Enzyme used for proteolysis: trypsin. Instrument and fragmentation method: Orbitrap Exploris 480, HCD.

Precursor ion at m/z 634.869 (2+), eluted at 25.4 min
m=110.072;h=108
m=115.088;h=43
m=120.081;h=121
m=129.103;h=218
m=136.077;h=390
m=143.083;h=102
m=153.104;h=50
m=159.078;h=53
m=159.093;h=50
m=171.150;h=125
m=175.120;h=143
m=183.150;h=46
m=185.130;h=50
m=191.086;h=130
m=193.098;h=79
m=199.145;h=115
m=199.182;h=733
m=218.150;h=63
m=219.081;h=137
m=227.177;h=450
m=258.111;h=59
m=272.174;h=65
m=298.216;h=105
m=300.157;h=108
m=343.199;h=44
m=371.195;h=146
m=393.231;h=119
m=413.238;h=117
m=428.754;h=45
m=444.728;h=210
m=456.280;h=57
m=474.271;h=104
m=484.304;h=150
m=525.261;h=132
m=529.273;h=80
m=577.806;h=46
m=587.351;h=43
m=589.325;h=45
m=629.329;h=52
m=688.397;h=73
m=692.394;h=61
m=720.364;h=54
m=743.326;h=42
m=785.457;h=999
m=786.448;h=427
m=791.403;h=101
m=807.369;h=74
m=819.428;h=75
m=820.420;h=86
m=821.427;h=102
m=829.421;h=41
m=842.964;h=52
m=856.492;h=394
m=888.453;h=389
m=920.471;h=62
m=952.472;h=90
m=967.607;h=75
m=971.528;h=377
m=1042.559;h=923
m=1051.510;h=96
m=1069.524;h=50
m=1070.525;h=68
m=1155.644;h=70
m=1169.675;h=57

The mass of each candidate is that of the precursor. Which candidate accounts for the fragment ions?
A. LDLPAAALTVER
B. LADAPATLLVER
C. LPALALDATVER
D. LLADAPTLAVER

D. Totals of matched b and y ions: 3 for A, 5 for B, 2 for C and 14 for D.

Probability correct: 0.99
Assignments:
ion	m/z
y1	175.120
internal-LA	185.130
a2	199.182
b2	227.177
internal-ADA	258.111
b3	298.216
internal-LAD	300.157
internal-LADA	371.195
y7^2+	393.231
b4	413.238
y8^2+	428.754
y4	474.271
y5	587.351
y6	688.397
y7	785.457
y8	856.492
y9	971.528
y10	1042.559
y11	1155.644
Another precursor seems to contribute: SMYPAMIEEAK [z=2] - y2 218.150, b2 219.081, y5 589.325, y6 720.364, y7 791.403, y8 888.453